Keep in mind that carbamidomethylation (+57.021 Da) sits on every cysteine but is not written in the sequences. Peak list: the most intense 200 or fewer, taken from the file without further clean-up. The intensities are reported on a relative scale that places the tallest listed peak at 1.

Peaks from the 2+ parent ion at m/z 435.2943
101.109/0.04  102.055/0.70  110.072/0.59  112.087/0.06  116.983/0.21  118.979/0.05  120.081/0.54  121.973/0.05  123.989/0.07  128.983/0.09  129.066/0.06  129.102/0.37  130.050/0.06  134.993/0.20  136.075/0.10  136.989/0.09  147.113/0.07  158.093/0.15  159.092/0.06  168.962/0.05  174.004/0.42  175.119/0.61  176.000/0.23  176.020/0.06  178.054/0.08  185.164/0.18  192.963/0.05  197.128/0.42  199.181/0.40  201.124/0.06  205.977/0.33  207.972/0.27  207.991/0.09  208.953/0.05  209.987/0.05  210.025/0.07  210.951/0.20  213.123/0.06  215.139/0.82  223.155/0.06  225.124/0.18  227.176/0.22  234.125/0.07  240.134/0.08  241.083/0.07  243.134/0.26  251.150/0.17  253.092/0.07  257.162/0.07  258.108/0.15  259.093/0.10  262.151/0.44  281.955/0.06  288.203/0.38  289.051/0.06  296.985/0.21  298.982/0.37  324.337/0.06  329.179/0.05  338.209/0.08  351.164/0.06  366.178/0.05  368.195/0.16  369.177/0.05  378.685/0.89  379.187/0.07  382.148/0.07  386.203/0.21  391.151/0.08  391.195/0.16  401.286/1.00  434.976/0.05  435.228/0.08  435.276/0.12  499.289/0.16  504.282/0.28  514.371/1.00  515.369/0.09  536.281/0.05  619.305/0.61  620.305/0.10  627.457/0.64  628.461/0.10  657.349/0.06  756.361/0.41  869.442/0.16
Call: ELLLLIR
ID confidence: fairly confident
PTMs: none
Calculated mass: 868.5746 Da
Precursor mass error: -0.6 ppm
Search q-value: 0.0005
Order taken from the database: E1-L2
Assignments: y1 at 175.119, y2 at 288.203, y3 at 401.286, y4 at 514.371, y5 at 627.457, b2 at 243.134, y1-NH3 at 158.093, b2-H2O at 225.124, b3-H2O at 338.209, a1 at 102.055, a2 at 215.139, R-NH3 immonium at 112.087, y4 M+1 at 515.369, y5 M+1 at 628.461

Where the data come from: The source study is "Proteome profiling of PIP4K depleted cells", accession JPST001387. The material is from Homo sapiens. Experimental condition: strain: U2OS; material: cells. Proteins were subjected to digestion with trypsin. Spectra from Q Exactive.